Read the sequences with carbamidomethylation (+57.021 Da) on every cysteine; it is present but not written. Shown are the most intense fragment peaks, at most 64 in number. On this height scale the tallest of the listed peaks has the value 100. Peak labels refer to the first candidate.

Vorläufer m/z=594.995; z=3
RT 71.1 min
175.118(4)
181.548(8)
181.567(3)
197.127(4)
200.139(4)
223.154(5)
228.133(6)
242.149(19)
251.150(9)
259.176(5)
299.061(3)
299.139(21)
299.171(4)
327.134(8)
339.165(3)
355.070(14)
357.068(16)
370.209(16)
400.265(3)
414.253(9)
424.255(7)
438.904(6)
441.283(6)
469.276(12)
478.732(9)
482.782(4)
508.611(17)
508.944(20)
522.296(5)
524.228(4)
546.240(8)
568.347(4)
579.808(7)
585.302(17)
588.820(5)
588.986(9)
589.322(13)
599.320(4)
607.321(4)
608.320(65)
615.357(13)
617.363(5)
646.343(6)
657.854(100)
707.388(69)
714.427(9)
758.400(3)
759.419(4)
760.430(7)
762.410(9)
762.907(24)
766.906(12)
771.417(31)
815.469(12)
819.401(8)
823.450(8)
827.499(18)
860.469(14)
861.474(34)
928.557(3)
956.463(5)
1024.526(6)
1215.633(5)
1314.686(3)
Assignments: 175.118 (y1+), 400.265 (y3+), 615.357 (y5+), 714.427 (y6+), 815.469 (y7+), 928.557 (y8+), 522.296 (y9++), 579.808 (y10++), 1215.633 (y11+), 608.320 (y11++), 657.854 (y12++), 707.388 (y13++), 771.417 (y14++), 242.149 (b3+), 370.209 (b4+), 469.276 (b5+), 568.347 (b6+), 599.320 (y11-H2O++), 762.410 (y14-H2O++), 762.907 (y14-NH3++), 441.283 (a5+), 588.986 (precursor-H2O+++), 589.322 (precursor-NH3+++), 200.139 (internal QV-CO), 228.133 (internal QV), 299.171 (internal GIQ)
Top hit: AGIQVVGDDLTVTNPKR
Chance of being right: 99%
Next best: none found
Modifications: none; Formula: C76H131N23O26; Calculated mass: 1781.9636 Da; Explained intensity: 57%; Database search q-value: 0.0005; Protein's organism: Mus musculus; Observed mass: 1781.963 Da; Residues the ladder does not order: A1-I3, T13-N14, P15-K16

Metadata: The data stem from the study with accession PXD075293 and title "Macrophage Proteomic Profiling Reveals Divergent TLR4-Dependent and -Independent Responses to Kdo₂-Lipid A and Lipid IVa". Sample origin: Mus musculus. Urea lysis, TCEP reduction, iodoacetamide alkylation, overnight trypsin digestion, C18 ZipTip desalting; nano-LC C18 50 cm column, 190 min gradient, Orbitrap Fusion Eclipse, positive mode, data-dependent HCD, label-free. Sample conditions: strain: immortalized bone-marrow-derived macrophages (iBMDM); material: cells; genotype: AOAH knockout; treatment: Pam3CSK4 priming then transfected Kdo2-lipid A (double stimulation); time: 6 h priming then 24 h transfection. Protein digestion was performed with trypsin. Dissociation method: HCD.